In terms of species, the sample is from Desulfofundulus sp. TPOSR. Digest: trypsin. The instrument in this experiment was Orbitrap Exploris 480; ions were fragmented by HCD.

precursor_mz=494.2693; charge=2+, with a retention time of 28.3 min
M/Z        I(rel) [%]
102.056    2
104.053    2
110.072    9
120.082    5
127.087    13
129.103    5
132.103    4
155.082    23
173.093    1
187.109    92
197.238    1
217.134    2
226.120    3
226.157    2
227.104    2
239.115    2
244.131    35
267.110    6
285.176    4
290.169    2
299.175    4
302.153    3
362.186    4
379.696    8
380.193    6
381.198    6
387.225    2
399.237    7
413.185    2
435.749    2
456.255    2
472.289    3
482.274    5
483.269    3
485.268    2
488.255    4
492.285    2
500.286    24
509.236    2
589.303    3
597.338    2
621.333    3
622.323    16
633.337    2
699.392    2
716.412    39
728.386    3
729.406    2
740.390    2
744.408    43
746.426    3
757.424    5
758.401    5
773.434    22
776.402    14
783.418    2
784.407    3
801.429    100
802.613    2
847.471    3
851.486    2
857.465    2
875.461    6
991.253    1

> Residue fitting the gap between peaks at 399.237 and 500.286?
Between the peaks lies a gap of 101.049, matching threonine (T), for which the residue mass is 101.048.

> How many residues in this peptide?
9 residues in total.

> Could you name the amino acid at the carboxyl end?
Alanine, i.e. A.

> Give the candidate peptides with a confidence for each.
RLETPFGPA (almost certain, 98%)

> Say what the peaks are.
102.06 (E immonium) | 120.08 (F immonium) | 127.09 (internal GP-CO) | 155.08 (internal GP) | 187.11 (y2) | 226.12 (y3-H2O) | 244.13 (y3) | 290.17 (b5-H2O 2+) | 299.18 (b5 2+) | 302.15 (internal PFG) | 399.24 (b3) | 472.29 (a4) | 482.27 (b4-H2O) | 485.27 (p-H2O 2+) | 488.26 (y5) | 500.29 (b4) | 589.30 (y6) | 597.34 (b5) | 716.41 (a6) | 744.41 (b6) | 773.43 (a7) | 783.42 (b7-H2O) | 784.41 (b7-NH3) | 801.43 (b7)

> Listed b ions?
b3, b4, b5, b6 and b7.

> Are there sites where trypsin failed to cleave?
Yes, 1: after R1.

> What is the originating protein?
Probable 6-oxopurine nucleoside phosphorylase (SAMN02745219_01221, A0A1M6EJX7, Desulfofundulus thermosubterraneus), residues 25 to 33.